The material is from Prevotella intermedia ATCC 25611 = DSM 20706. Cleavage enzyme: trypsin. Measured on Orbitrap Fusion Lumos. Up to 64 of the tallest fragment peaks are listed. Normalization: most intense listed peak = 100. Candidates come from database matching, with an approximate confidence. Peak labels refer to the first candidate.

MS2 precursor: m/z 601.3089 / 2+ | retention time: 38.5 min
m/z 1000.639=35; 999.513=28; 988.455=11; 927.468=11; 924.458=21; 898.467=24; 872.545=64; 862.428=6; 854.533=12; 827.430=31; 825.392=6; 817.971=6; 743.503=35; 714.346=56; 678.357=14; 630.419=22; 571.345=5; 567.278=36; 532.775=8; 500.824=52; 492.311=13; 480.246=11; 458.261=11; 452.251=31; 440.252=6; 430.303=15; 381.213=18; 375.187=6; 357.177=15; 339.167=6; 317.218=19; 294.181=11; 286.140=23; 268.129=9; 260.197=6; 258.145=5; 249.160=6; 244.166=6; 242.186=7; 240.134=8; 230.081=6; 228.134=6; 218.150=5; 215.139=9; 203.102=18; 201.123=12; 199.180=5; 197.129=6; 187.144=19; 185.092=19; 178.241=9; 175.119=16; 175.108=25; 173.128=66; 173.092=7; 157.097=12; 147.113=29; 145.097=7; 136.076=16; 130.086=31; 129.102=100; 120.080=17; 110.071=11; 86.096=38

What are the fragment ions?
- 147.113: y1
- 294.181: y2
- 381.213: y3
- 452.251: y4
- 567.278: y5
- 714.346: y6
- 827.430: y7
- 898.467: y8
- 999.513: y9
- 203.102: b2
- 375.187: b4
- 129.102: y1-18
- 130.086: y1-17
- 185.092: b2-18
- 286.140: b3-18
- 357.177: b4-18
- 175.108: a2
- 86.096: imm(L/I)
- 120.080: imm(F)

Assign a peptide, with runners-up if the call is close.
TTTAIFDASFK
Reliability: 0.99
Probable co-eluting peptide: SLKELTVLGLK, charge 2, m/z 600.88; its peaks: b2 201.123, y2 260.197, y3 317.218, y4 430.303, b4 458.261, b5 571.345, y6 630.419, y7 743.503, y8 872.545, y9 1000.639